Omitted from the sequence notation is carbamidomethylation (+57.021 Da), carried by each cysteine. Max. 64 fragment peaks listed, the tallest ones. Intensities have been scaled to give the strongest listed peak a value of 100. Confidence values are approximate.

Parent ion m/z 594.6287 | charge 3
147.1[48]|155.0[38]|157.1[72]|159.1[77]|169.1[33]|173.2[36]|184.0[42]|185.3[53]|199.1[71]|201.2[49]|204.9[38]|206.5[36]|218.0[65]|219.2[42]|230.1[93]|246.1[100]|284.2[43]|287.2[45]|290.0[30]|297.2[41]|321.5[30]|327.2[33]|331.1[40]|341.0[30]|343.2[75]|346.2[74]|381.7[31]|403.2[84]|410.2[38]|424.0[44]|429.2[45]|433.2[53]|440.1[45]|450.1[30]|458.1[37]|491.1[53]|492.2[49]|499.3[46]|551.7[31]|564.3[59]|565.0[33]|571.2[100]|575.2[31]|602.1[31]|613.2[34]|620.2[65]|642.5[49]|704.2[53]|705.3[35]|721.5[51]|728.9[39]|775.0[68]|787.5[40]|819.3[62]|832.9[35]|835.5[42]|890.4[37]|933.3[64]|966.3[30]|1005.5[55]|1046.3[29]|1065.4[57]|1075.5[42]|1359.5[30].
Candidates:
1. TKN[+0.9840]LLFNDNTECLAK, fairly confident
Modified residues: deamidation on N3 | Theoretical neutral mass: 1780.8666 Da | Intensity explained: 18%
Marked peaks: y1 +K at 147.1, y2 +A at 218.0, y3 +L at 331.1, y4 +C at 491.1, y5 +E at 620.2, b2 +TK at 230.1, b3^2 +N[+0.9840] at 173.2, b4 +L at 458.1, b5 +L at 571.2, y9-H2O at 1046.3

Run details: Sample: Mus musculus. The protease here was trypsin. Expect fragment mass errors of up to 0.5 m/z.